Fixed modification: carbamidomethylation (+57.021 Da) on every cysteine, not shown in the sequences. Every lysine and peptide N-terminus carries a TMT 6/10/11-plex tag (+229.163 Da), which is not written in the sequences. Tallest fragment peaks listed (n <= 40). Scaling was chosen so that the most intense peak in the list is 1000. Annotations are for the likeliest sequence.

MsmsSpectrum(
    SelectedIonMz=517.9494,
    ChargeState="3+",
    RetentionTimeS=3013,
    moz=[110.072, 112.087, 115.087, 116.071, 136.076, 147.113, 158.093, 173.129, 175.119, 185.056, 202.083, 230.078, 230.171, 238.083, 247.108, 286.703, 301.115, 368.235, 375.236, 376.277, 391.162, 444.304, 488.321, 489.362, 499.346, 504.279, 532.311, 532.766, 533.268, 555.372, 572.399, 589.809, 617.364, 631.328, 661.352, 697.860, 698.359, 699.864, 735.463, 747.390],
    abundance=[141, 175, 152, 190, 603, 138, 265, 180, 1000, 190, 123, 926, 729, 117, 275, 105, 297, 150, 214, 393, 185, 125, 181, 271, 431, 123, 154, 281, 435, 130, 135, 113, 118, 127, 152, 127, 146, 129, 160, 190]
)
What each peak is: 175.119 [y1]; 375.236 [y3]; 488.321 [y4]; 617.364 [y5]; 532.766 [b6++]; 158.093 [y1-NH3]; 532.311 [b2-NH3]; 661.352 [b3-NH3]; 112.087 [imm. R-NH3]; 136.076 [imm. Y]; 230.171 [tag ion]
Candidate peptides:
1. YREEQEITVR, probability 90%
Modifications: only the fixed ones
Residues the ladder does not order: Y1-Q5, T8-V9

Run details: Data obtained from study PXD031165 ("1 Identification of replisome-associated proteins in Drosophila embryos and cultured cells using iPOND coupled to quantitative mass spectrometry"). The material is from Drosophila melanogaster. The sample: extract: iPOND streptavidin pull-down of EdU-labelled nascent chromatin; multiplexed conditions: EdU pulse and thymidine chase replicates. The enzyme used for digestion was trypsin. Fragmentation technique: HCD.